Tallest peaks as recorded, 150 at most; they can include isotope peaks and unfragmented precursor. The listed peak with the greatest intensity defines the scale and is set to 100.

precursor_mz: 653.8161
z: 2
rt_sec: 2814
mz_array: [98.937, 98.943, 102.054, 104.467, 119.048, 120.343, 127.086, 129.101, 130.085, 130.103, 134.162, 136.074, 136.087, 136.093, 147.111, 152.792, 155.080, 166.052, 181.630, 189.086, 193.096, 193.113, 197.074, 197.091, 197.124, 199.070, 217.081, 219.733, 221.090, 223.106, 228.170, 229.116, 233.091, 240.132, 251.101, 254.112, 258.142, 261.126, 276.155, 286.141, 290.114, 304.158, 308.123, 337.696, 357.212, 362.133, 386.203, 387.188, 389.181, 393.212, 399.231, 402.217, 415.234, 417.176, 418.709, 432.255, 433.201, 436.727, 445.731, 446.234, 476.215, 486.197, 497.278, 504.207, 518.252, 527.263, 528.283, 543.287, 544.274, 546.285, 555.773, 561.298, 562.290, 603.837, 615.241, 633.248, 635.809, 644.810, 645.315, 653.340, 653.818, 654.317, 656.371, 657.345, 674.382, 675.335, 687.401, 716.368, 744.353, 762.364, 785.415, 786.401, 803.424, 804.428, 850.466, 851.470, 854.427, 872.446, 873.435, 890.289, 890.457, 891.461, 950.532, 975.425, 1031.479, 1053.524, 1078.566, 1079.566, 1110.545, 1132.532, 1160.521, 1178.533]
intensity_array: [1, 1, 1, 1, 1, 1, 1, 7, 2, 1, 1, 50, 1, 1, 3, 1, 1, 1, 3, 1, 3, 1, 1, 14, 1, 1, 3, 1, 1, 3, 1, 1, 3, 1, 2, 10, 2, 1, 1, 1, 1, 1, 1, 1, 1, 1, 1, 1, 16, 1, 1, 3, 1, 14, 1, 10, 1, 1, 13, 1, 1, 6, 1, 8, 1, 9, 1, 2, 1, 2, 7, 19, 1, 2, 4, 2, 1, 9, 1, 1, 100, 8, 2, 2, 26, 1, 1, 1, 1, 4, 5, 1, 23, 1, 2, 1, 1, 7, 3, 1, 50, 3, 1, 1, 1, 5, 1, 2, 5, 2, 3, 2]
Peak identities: 653.818 is p++ | 890.457 is y7 | 136.074 is imm. Y | 674.382 is y5 | 803.424 is y6 | 561.298 is y4 | 389.181 is a4 | 197.091 is b2 | 417.176 is b4 | 445.731 is y7++ | 254.112 is b3 | 432.255 is y3 | 527.263 is y8++ | 644.810 is p-H2O++ | 654.317 is p++ isotope | 504.207 is b5 | 129.101 is y1-H2O | 872.446 is y7-H2O | 555.773 is y9++ | 486.197 is b5-H2O | 1110.545 is y9 | 785.415 is y6-H2O | 1053.524 is y8 | 615.241 is b6-H2O | 147.111 is y1 | 193.096 is internal GY-CO | 233.091 is internal YS-H2O | 1160.521 is b10 | 873.435 is y7-NH3 | 402.217 is y6++ | 891.461 is y7 isotope | 223.106 is internal YS-CO | 217.081 is internal SE | 656.371 is y5-H2O | 251.101 is internal YS | 543.287 is y4-H2O | 130.085 is y1-NH3 | 258.142 is y2-H2O | 633.248 is b6 | 518.252 is y8-H2O++ | 337.696 is y5++ | 786.401 is y6-NH3 | 436.727 is y7-H2O++ | 276.155 is y2 | 1031.479 is b9 | 804.428 is y6 isotope | 290.114 is internal GYS-H2O | 544.274 is y4-NH3 | 189.086 is internal SE-CO | 476.215 is a5 | 645.315 is p-H2O++ isotope | 221.090 is internal GY | 308.123 is internal GYS | 415.234 is y3-NH3 | 393.212 is y6-H2O++ | 199.070 is internal SE-H2O | 446.234 is y7++ isotope | 399.231 is internal IER | 130.103 is y1-H2O isotope | 102.054 is imm. E
Proposed peptide: VN(-17.03)GYSEIEREK, probability 75%
Measured neutral mass: 1305.618 Da

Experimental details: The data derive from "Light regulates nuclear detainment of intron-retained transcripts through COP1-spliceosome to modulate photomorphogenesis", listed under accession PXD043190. Origin (species): Arabidopsis thaliana. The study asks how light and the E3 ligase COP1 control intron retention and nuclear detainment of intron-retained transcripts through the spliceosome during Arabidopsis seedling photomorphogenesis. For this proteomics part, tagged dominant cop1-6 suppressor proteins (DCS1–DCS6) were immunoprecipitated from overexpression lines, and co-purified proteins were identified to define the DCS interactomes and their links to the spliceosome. Experimental condition: genotype: DCS3 overexpression (HA tag); treatment: immunoprecipitation bait DCS3 (HA tag). Enzymatic digestion was performed using trypsin. Acquisition: HCD on Orbitrap Fusion.